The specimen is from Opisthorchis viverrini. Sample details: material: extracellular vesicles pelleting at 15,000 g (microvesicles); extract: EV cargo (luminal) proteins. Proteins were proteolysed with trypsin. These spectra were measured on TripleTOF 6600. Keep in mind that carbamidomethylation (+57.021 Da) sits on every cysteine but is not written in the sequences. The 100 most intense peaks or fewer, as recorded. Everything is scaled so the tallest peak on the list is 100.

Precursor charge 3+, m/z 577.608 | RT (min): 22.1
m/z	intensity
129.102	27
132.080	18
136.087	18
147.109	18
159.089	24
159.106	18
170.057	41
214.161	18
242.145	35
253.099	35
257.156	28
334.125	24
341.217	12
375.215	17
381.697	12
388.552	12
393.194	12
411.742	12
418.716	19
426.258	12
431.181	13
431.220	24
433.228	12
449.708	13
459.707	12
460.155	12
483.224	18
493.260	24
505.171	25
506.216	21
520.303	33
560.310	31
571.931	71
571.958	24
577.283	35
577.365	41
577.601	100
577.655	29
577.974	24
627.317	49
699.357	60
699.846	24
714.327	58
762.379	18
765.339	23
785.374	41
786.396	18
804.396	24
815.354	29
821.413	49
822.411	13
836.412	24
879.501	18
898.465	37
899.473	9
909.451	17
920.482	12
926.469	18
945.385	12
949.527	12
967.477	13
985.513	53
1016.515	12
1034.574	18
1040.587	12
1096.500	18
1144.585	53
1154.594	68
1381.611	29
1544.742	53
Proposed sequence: WM[Oxidation]GNIQSLASHDVEK - highly likely, 90%
Modified residues: oxidation on M2; Theoretical neutral mass: 1729.8094 Da; Matched intensity: 28%; Bond coverage: 6 of 14; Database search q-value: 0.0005; Neutral mass: 1729.802 Da
Ion assignments:
- y5+, 627.317
- y7+, 785.374
- y7++, 393.194
- y8+, 898.465
- y9+, 985.513
- y9++, 493.260
- y13++, 699.357
- y14+, 1544.742
- b2+, 334.125
- y1-H2O+, 129.102
- y9-H2O+, 967.477
- b7-H2O+, 815.354
- p-NH3+++, 571.931
- imm. W, 159.089
- y8+ M+1, 899.473